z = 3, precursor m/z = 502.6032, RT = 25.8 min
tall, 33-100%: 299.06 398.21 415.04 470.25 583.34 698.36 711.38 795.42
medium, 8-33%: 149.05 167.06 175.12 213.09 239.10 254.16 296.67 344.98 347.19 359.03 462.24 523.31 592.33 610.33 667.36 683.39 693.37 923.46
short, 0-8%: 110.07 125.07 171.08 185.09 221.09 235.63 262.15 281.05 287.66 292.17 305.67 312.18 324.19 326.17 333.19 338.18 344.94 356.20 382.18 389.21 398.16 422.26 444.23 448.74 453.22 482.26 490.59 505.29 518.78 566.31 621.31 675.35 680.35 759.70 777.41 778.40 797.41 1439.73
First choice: PRPATSTPDLASHR
Estimated probability: 99%
Modified residues: none; Molecular formula: C63H104N22O21; Calculated monoisotopic mass: 1504.7746 Da; Precursor mass error: +8.7 ppm; Bond coverage: 10 of 13; Taxon: Homo sapiens; Observed mass: 1504.788 Da
Ion assignments: [(110.07, "imm(H)"), (175.12, "y1"), (185.09, "int PD-CO"), (213.09, "int PD"), (235.63, "y4++"), (254.16, "b2"), (262.15, "b5++"), (292.17, "y5++"), (296.67, "b6-H2O++"), (305.67, "b6++"), (312.18, "y2"), (326.17, "int PDL"), (347.19, "b7-H2O++"), (356.20, "b7++"), (382.18, "y3-NH3"), (389.21, "y7-H2O++"), (398.21, "y7++"), (422.26, "b4"), (448.74, "y8++"), (453.22, "y4-NH3"), (462.24, "b9++"), (470.25, "y4"), (505.29, "b5-H2O"), (518.78, "b10++"), (523.31, "b5"), (566.31, "y5-NH3"), (583.34, "y5"), (592.33, "b6-H2O"), (610.33, "b6"), (621.31, "int PDLASH"), (680.35, "y6-H2O"), (683.39, "a7"), (693.37, "b7-H2O"), (698.36, "y6"), (711.38, "b7"), (777.41, "y7-H2O"), (795.42, "y7"), (923.46, "b9")]

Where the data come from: The origin of the sample is Homo sapiens. The sample was digested using trypsin. The peptide ions were fragmented by HCD.